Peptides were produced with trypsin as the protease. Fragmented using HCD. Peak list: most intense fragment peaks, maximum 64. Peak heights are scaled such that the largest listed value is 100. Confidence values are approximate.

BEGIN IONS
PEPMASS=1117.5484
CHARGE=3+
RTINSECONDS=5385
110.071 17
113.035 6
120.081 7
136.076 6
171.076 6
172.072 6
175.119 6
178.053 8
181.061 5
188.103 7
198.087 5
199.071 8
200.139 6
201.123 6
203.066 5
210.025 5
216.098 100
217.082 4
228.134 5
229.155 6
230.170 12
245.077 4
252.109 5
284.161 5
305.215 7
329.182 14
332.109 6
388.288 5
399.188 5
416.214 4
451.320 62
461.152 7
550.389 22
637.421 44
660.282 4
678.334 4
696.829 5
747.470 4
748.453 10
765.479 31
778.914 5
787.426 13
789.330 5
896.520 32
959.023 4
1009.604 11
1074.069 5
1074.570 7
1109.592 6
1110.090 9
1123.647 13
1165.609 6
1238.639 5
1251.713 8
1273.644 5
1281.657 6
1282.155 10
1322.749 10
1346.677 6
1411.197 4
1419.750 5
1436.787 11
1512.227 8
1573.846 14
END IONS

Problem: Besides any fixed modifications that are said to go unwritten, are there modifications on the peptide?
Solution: Yes, it carries a TMTpro tag on K27.

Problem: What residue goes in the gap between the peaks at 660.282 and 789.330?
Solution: The separation is 129.048, consistent with glutamate (E) at residue mass 129.043.

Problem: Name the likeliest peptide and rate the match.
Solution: TNISDEESEQATEMLVHNAQNLMQSVK[TMTpro]
Match probability: 99%
Also possible: none found

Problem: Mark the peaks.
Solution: 451.320 = y1; 550.389 = y2; 637.421 = y3; 765.479 = y4; 896.520 = y5; 1009.604 = y6; 1123.647 = y7; 1251.713 = y8; 1322.749 = y9; 1436.787 = y10; 1573.846 = y11; 787.426 = y11^2+; 959.023 = y14^2+; 1074.069 = y16^2+; 1109.592 = y17^2+; 1281.657 = y20^2+; 216.098 = b2; 329.182 = b3; 416.214 = b4; 660.282 = b6; 789.330 = b7; 747.470 = y4-H2O; 748.453 = y4-NH3; 1419.750 = y10-NH3; 778.914 = y11-NH3^2+; 198.087 = b2-H2O; 199.071 = b2-NH3; 399.188 = b4-NH3; 188.103 = a2; 200.139 = internal-NI-CO; 201.123 = internal-IS; 203.066 = internal-SD; 217.082 = internal-ES; 228.134 = internal-NI; 245.077 = internal-DE; 252.109 = internal-HN; 332.109 = internal-SDE; 461.152 = internal-SDEE; 110.071 = H immonium; 305.215 = whole tag; 1074.570 = y16^2+ isotope; 1110.090 = y17^2+ isotope; 1282.155 = y20^2+ isotope